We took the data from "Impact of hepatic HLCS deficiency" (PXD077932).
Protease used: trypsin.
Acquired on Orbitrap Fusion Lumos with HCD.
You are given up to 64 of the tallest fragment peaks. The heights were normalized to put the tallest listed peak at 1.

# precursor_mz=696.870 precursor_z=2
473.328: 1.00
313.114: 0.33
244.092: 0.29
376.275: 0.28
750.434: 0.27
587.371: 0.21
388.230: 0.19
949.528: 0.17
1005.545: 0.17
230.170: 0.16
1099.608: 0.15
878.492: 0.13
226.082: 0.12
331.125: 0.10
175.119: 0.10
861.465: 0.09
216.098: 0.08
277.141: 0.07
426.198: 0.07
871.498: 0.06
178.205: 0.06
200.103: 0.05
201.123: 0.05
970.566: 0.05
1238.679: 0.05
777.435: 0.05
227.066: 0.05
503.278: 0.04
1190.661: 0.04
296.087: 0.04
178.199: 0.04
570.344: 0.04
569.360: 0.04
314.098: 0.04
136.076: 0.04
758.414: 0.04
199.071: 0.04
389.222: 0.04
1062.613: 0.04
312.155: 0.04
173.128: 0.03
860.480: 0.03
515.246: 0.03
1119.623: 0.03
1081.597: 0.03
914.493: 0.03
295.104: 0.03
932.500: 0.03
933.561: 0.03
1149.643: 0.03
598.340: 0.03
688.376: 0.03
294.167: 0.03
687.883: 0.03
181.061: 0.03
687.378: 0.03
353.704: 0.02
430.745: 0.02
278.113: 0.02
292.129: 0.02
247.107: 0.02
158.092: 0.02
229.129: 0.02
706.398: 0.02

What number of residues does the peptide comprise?
10 amino acid residues.

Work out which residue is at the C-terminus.
Residue: lysine (K).

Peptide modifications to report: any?
Yes: a TMT 6/10/11-plex tag on K10.

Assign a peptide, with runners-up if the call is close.
NESLAQYNPK[TMT6plex] (prob. 99%)

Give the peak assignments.
376.275 -> y1; 473.328 -> y2; 587.371 -> y3; 750.434 -> y4; 878.492 -> y5; 949.528 -> y6; 1062.613 -> y7; 1149.643 -> y8; 244.092 -> b2; 331.125 -> b3; 515.246 -> b5; 569.360 -> y3-H2O; 570.344 -> y3-NH3; 861.465 -> y5-NH3; 932.500 -> y6-NH3; 226.082 -> b2-H2O; 227.066 -> b2-NH3; 313.114 -> b3-H2O; 314.098 -> b3-NH3; 426.198 -> b4-H2O; 216.098 -> a2; 173.128 -> SL-CO internal; 200.103 -> AQ internal; 201.123 -> SL internal; 278.113 -> YN internal; 292.129 -> QY internal; 136.076 -> imm(Y); 230.170 -> tag ion

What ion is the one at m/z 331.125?
The signal at m/z 331.125 corresponds to b3, namely the first 3 residues (NES), charge 1+.